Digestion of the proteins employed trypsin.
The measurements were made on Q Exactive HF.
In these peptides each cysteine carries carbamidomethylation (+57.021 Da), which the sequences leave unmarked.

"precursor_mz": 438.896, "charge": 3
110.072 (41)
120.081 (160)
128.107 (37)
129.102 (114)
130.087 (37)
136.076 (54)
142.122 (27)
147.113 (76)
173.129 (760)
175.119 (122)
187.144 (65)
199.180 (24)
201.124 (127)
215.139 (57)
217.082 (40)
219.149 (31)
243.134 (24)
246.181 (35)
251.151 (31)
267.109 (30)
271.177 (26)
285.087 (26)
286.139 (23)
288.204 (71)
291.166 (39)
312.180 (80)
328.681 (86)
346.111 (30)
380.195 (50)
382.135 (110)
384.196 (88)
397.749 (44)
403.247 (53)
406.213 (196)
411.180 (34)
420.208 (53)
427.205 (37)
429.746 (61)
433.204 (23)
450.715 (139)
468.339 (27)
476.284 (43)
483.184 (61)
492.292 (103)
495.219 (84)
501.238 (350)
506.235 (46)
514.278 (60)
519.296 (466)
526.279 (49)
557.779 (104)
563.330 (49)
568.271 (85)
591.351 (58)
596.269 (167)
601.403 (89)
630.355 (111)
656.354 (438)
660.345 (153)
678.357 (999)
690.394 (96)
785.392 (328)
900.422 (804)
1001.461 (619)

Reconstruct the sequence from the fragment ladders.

The precursor is at m/z 438.896, its charge is 3+, and its neutral mass is 1313.666 Da.

The y series is read from the C-terminus and starts from water plus a proton (19.018):
y1 147.113: +128.095 = K
y2 246.181: +99.068 = V
y3 406.213: +160.032 = C(+57.02)
y4 519.296: +113.083 = L/I
y5 656.354: +137.058 = H
y6 785.392: +129.038 = E
y7 900.422: +115.030 = D
y8 1001.461: +101.039 = T
What remains between the final y ion and the whole peptide (MH+)? 313.21 = an open gap

That gives [313.21 Da]TDEHLCVK; these steps do not settle the rest. Mass does not tell L from I, so L stands for either.

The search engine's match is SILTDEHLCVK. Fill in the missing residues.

The gap of 313.21 is SIL, calculated 313.200.
Calculated mass 1313.665 Da; observed 1313.666 Da.

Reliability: 0.99
Fragment annotation: 147.11 [y1]; 246.18 [y2]; 406.21 [y3]; 519.30 [y4]; 656.35 [y5]; 328.68 [y5^2]; 785.39 [y6]; 900.42 [y7]; 450.72 [y7^2]; 1001.46 [y8]; 501.24 [y8^2]; 557.78 [y9^2]; 201.12 [b2]; 129.10 [y1-H2O]; 130.09 [y1-NH3]; 384.20 [y6-H2O^2]; 173.13 [a2]; 187.14 [int LT-CO]; 215.14 [int LT]; 217.08 [int TD]; 251.15 [int HL]; 267.11 [int EH]; 380.20 [int EHL]; 382.14 [int DEH]; 411.18 [int HLC]; 483.18 [int TDEH]; 495.22 [int DEHL]; 110.07 [imm(H)]